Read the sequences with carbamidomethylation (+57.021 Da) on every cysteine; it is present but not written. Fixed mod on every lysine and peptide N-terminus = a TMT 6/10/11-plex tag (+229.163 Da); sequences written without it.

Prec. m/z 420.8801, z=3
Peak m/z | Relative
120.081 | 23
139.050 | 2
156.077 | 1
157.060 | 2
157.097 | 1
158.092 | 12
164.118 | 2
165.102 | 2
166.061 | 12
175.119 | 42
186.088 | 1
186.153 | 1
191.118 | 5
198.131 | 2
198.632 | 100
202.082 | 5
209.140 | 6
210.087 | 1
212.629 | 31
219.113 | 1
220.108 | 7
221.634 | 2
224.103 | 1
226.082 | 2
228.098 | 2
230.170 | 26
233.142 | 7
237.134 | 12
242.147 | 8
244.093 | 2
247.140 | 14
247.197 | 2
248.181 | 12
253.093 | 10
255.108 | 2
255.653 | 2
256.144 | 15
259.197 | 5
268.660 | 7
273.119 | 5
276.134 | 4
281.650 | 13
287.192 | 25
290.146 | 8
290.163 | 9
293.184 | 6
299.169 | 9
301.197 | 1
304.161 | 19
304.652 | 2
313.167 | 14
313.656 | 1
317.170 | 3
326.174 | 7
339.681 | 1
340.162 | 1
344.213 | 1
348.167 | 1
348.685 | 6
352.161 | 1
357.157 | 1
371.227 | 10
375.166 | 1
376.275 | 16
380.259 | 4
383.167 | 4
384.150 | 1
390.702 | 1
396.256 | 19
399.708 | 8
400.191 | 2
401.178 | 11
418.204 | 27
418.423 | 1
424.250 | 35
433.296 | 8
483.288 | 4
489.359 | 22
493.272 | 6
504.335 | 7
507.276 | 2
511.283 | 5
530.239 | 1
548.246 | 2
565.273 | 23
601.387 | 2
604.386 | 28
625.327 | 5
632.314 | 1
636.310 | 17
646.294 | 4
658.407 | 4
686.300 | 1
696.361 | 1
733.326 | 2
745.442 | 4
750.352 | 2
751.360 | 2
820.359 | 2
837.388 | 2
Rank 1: GHSNAFQDR
Estimated probability: 0.99
Modifications: only the fixed ones
Elemental formula: C50[13C]4H82N17[15N]O17
Precursor error: -2.0 ppm
Source protein: Elongin-A (ELOA, Q14241)
Position in protein: 213-221
Measured neutral mass: 1259.618 Da
Order not shown by the fragments: none
Annotation: immonium F (120.081), y1-NH3+ (158.092), y1+ (175.119), internal NA (186.088), internal AF-CO (191.118), internal SN (202.082), b2++ (212.629), internal AF (219.113), cleaved tag (230.170), internal QD (244.093), b3-H2O++ (247.140), b3++ (256.144), a1+ (259.197), y2-NH3+ (273.119), internal FQ (276.134), b1+ (287.192), y2+ (290.146), b4-H2O++ (304.161), b4-NH3++ (304.652), b4++ (313.167), b5-H2O++ (339.681), b5++ (348.685), a2+ (396.256), y3-H2O+ (400.191), y3-NH3+ (401.178), y3+ (418.204), b2+ (424.250), a3+ (483.288), b3-H2O+ (493.272), b3+ (511.283), y4-NH3+ (548.246), y4+ (565.273), b4+ (625.327), y5+ (636.310), b5+ (696.361), y6-NH3+ (733.326), y6+ (750.352), y7-NH3+ (820.359), y7+ (837.388)

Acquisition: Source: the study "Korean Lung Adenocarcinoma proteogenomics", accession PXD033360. The sample was prepared from Homo sapiens. Sample details: material: lung tissue; clinical group: never-smoker lung adenocarcinoma without EGFR or ALK alteration; extract: tryptic peptides, high-pH reversed-phase fraction, global proteome; fraction: 23. Enzyme used for proteolysis: trypsin. Fragmentation by HCD; spectra measured on Q Exactive.